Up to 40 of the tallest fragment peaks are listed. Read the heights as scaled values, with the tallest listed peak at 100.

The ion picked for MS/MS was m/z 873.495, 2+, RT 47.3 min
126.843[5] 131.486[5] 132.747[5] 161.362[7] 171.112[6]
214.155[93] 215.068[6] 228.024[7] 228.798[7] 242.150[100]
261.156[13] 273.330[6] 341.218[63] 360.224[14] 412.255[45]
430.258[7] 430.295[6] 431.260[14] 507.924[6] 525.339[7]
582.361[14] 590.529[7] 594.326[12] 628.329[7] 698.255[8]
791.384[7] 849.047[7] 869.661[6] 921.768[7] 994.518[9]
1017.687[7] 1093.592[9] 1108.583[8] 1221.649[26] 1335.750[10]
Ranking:
* [Carbamidomethyl]-ALVALGAVDTALYAVGGK - 0.75
* other - 0.25
Assigned peaks:
126.843[5](unknown) 131.486[5](unknown) 132.747[5](unknown) 161.362[7](unknown) 171.112[6](int(VA))
214.155[93](a2) 215.068[6](unknown) 228.024[7](unknown) 228.798[7](unknown) 242.150[100](b2)
261.156[13](y3) 273.330[6](unknown) 341.218[63](b3) 360.224[14](y4) 412.255[45](b4)
430.258[7](unknown) 430.295[6](unknown) 431.260[14](y5) 507.924[6](unknown) 525.339[7](b5)
582.361[14](b6) 590.529[7](unknown) 594.326[12](y6) 628.329[7](unknown) 698.255[8](unknown)
791.384[7](unknown) 849.047[7](unknown) 869.661[6](unknown) 921.768[7](unknown) 994.518[9](y10)
1017.687[7](unknown) 1093.592[9](y11) 1108.583[8](unknown) 1221.649[26](y13) 1335.750[10](unknown)

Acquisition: The enzyme used for digestion was trypsin. Acquisition was done on Q Exactive.